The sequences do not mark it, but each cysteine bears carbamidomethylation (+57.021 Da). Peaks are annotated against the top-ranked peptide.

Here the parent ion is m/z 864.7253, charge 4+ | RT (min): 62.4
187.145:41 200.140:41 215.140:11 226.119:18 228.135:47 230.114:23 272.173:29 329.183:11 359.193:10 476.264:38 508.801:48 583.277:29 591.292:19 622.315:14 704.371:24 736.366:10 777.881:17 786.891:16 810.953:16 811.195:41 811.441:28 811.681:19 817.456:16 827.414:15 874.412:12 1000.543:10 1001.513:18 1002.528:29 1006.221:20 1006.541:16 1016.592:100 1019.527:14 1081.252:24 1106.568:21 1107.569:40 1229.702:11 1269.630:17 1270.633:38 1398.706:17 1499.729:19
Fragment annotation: 1016.592 = y8; 508.801 = y8^2; 1229.702 = y10 +NV; 215.140 = b2 +TL; 622.315 = b6-18; 187.145 = a2
Assignment: TLPQAEALDRAYQIDTVINLNVPFEVIKQR selected as M+1
Estimated confidence: 0.45
Could also be: nothing close

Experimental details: The sample is from Homo sapiens. The proteins underwent trypsin digestion. The data were collected using HCD fragmentation.